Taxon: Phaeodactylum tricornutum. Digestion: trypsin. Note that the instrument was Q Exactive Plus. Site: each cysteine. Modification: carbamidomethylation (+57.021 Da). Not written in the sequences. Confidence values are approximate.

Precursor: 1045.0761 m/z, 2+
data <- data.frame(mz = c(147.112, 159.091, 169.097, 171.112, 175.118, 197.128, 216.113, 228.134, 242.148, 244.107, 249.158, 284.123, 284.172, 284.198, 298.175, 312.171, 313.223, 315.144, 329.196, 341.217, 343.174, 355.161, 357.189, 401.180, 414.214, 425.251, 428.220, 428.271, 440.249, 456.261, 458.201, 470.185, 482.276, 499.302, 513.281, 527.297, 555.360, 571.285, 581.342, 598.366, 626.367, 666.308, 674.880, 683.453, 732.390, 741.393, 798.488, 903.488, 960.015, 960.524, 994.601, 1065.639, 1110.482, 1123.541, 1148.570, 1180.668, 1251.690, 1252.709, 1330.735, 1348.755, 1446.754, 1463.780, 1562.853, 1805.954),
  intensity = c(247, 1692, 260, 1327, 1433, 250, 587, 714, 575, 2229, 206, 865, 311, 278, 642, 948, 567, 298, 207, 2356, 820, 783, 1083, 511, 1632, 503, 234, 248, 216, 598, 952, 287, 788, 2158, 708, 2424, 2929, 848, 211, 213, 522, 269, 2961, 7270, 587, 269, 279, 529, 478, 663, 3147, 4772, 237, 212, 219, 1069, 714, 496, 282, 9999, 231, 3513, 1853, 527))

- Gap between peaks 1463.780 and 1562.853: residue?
  Taking the difference yields 99.073, in agreement with valine (V), residue mass 99.068.

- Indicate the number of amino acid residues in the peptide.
  It has 20 residues.

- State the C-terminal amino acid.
  It is arginine (R).

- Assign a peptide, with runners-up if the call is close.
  {"AVIGWVDPADAPVDKPGLLR": "99%"}

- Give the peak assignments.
  175.118 is y1; 555.360 is y5; 683.453 is y6; 798.488 is y7; 994.601 is y9; 1065.639 is y10; 1180.668 is y11; 1251.690 is y12; 1348.755 is y13; 674.880 is y13(2+); 1463.780 is y14; 732.390 is y14(2+); 1562.853 is y15; 1805.954 is y17; 903.488 is y17(2+); 960.015 is y18(2+); 171.112 is b2; 284.198 is b3; 341.217 is b4; 527.297 is b5; 626.367 is b6; 741.393 is b7; 1330.735 is y13-H2O; 1446.754 is y14-NH3; 313.223 is a4; 499.302 is a5; 598.366 is a6; 169.097 is int PA; 197.128 is int PV; 216.113 is int GW-CO; 244.107 is int GW; 284.123 is int DPA; 343.174 is int GWV; 355.161 is int PADA; 357.189 is int IGW; 401.180 is int WVD; 440.249 is int PVDK; 456.261 is int VIGW; 458.201 is int GWVD; 159.091 is imm W; 960.524 is y18(2+) M+1

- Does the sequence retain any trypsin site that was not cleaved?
  No missed cleavages.

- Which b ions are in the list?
  b2, b3, b4, b5, b6 and b7.